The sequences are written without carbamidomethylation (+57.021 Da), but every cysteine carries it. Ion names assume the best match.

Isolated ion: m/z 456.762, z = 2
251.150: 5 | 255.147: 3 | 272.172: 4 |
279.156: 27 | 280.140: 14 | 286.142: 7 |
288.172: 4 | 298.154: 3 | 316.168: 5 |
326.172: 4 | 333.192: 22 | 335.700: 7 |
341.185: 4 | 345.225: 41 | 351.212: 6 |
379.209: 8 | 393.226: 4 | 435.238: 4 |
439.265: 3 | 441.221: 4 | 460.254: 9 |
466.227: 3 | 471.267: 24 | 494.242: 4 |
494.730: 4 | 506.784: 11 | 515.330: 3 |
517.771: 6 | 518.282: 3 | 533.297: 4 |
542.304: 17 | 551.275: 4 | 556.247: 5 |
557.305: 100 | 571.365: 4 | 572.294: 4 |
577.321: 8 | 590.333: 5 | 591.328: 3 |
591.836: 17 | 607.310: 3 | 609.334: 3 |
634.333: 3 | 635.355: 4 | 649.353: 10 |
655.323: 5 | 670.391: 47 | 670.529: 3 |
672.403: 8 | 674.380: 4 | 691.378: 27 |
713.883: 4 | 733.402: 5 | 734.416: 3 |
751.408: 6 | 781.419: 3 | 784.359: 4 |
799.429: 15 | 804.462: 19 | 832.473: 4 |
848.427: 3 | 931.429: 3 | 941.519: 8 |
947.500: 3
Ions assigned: 557.305 is y5, 670.391 is y6, 345.225 is y3, 279.156 is y5 2+, 799.429 is y7, 460.254 is y4, 335.700 is y6 2+, 326.172 is internal LPD, 781.419 is y7-H2O
Peptide: LELPDIGR
Match probability: 99%
PTMs: none
Intensity explained: 41%
Bond coverage: 5 of 7
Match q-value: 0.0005
Taxon: Myxococcus xanthus
Order taken from the database: I6-R8
Apparently also in the isolation window: ADVAAHITGTVWK, 3+, precursor 456.91. Ions: 286.142 is b3, 333.192 is y2, 590.333 is y5, 691.378 is y6, 804.462 is y7, 941.519 is y8

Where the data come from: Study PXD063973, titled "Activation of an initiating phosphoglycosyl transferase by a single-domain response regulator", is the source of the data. The sample was obtained from Myxococcus xanthus DK 1622. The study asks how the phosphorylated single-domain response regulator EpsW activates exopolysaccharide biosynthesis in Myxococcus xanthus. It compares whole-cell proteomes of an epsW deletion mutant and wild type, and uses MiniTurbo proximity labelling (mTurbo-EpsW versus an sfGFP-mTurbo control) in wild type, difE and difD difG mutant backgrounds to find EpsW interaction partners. Sample details: strain: DK1622 background; material: cells. enzyme=trypsin. The instrument in this experiment was Orbitrap Exploris 480; ions were fragmented by HCD.